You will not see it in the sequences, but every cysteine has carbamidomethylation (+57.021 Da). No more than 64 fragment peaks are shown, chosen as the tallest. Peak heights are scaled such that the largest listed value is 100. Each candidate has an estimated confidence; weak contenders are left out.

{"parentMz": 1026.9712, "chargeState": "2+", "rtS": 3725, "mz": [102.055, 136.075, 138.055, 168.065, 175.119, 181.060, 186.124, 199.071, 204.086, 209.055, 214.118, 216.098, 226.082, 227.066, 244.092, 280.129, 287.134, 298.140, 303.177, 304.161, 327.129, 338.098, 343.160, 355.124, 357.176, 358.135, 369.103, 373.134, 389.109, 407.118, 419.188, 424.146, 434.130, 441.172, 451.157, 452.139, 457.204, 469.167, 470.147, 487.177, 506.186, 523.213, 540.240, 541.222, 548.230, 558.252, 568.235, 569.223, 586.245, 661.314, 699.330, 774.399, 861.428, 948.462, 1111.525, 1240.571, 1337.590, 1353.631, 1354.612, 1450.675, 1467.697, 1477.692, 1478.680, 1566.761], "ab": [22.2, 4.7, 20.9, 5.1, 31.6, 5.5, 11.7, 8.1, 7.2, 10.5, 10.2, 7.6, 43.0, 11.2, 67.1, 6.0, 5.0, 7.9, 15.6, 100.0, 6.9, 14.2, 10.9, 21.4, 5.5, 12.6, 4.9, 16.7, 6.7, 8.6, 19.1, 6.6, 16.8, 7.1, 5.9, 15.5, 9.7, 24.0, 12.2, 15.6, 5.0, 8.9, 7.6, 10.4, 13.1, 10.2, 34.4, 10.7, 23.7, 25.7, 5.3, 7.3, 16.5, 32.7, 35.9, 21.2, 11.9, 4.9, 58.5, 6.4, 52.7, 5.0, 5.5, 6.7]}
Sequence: ENENVINEYSSILEDQ[Deamidated]R
Certainty: confident
Could also be: none found
PTMs: deamidation on Q16 | Elemental formula: C85H133N23O36 | Calculated monoisotopic mass: 2051.9284 Da | Explained intensity: 79% | Bonds covered: 15 of 16 | Protein's organism: Mus musculus
Assignments: 102.055: a1 | 136.075: imm. Y | 175.119: y1 | 186.124: internal NV-CO | 214.118: internal NV | 216.098: a2 | 226.082: b2-H2O | 227.066: b2-NH3 | 244.092: b2 | 287.134: y2-NH3 | 304.161: y2 | 343.160: internal ENV | 355.124: b3-H2O | 357.176: internal INE | 358.135: internal NEN | 373.134: b3 | 419.188: y3 | 457.204: internal NENV | 469.167: b4-H2O | 470.147: b4-NH3 | 487.177: b4 | 548.230: y4 | 558.252: a5 | 568.235: b5-H2O | 569.223: b5-NH3 | 586.245: b5 | 661.314: y5 | 699.330: b6 | 774.399: y6 | 861.428: y7 | 948.462: y8 | 1111.525: y9 | 1240.571: y10 | 1337.590: y11-NH3 | 1354.612: y11 | 1450.675: y12-NH3 | 1467.697: y12 | 1566.761: y13

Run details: In terms of species, the sample is from Mus musculus. The study used heparin affinity proteomics to identify heparin-binding proteins in pancreas and plasma of normal mice and mice with caerulein-induced acute pancreatitis. This dataset covers the heparin-bound fraction of plasma from normal mice and mice with acute pancreatitis. Conditions of this sample: strain: CD1; material: plasma; extract: heparin-bound fraction; health: normal pancreas. Proteins were digested with trypsin. The instrument in this experiment was Q Exactive.